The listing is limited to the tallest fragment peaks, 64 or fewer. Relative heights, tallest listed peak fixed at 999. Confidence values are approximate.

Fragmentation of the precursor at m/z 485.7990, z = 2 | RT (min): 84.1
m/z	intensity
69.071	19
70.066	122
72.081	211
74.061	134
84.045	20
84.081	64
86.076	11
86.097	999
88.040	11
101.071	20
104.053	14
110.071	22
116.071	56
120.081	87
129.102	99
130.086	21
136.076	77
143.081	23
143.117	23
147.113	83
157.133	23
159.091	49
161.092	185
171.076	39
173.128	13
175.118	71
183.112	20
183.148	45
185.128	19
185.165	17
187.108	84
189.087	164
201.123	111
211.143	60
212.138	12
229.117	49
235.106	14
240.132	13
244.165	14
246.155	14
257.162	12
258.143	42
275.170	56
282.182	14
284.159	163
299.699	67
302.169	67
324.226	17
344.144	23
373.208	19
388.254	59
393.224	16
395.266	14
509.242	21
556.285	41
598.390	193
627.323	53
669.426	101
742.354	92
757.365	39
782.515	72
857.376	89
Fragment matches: y1 (147.113), y2 (275.170), y3 (388.254), y5 (598.390), y5++ (299.699), y6 (669.426), y7 (782.515), b2 (189.087), b3 (302.169), b4 (373.208), y1-H2O (129.102), y1-NH3 (130.086), y2-H2O (257.162), y2-NH3 (258.143), b2-H2O (171.076), b3-H2O (284.159), a1 (74.061), a2 (161.092), LA-CO internal (157.133), SL-CO internal (173.128), SL-H2O internal (183.112), PI-CO internal (183.148), LA internal (185.128), SL internal (201.123), PI internal (211.143), LAP internal (282.182), PII internal (324.226), LAPI internal (395.266), P immonium (70.066), Q-NH3 immonium (84.045), K-NH3 immonium (84.081), L/I immonium (86.097), Q immonium (101.071)
What it could be:
* TSLAPIIQK	99%
PTMs: none | Chemical formula: C44H79N11O13 | Calculated mass: 969.5859 Da | Intensity explained: 71% | Observed mass: 969.583 Da | Residues whose order the peaks leave open: T1-S2, P5-I6
Further peaks fit a co-eluting peptide: IDDAYFAR, 2+, precursor 485.73. Ions: y1 (175.118), b2 (229.117), y2 (246.155), b3 (344.144), y3 (393.224), y4 (556.285), y5 (627.323), y6 (742.354), y7 (857.376)

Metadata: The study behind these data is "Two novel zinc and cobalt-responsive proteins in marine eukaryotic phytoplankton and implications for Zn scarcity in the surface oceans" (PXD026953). Protein cleavage by trypsin. The instrument was Q Exactive.